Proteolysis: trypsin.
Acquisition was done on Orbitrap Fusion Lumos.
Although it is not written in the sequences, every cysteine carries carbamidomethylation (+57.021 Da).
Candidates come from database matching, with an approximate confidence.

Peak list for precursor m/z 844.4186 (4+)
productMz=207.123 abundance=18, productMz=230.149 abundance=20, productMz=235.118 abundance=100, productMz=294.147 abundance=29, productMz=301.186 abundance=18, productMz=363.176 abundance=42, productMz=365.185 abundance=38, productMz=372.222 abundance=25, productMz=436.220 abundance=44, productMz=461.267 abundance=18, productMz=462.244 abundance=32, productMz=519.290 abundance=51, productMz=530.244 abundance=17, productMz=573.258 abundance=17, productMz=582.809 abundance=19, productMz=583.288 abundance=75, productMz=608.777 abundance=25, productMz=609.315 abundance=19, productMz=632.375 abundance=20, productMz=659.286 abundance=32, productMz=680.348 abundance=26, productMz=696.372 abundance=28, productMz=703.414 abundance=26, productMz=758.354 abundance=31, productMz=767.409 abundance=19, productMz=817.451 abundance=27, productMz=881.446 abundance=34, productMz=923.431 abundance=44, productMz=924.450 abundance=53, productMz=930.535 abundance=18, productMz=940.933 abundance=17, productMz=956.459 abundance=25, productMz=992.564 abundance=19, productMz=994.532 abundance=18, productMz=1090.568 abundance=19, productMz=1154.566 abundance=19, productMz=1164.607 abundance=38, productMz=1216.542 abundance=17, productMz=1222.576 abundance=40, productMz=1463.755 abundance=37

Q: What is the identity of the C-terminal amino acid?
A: Lysine, written K.

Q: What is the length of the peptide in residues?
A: The peptide is 31 residues long.

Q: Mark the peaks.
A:
y2	294.15
y3	365.19
y4	436.22
y5	583.29
y6	696.37
y7	767.41
y8	881.45
y9	994.53
y10	1154.57
y17++	956.46
y26+++	924.45
b8++	461.27
b9	992.56
b11	1164.61
b11++	582.81
b14	1463.76
y2-CH4SO	230.15
y3-CH4SO	301.19
y4-CH4SO	372.22
y5-CH4SO	519.29
y6-CH4SO	632.38
y7-CH4SO	703.41
y8-CH4SO	817.45
y9-CH4SO	930.54
y10-CH4SO	1090.57
int. PH-CO	207.12
int. PH	235.12
int. PHQ	363.18
int. PHQV	462.24
int. PHGTH	530.24
int. PHQVF	609.32
int. PHGTHE	659.29
int. PHQVFA	680.35

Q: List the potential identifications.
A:
* IKPHQVFAAGDLADPHGTHEVCLNAIFAAM[+15.9949]K: 99%

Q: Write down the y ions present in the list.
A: y2, y3, y4, y5, y6, y7, y8, y9, y10, y17 and y26.

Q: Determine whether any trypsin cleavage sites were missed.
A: Count: 0.

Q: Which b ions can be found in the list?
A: b8, b9, b11 and b14.

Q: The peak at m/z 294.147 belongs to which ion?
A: m/z 294.147, ion y2, the last 2 residues (MK), charge 1+.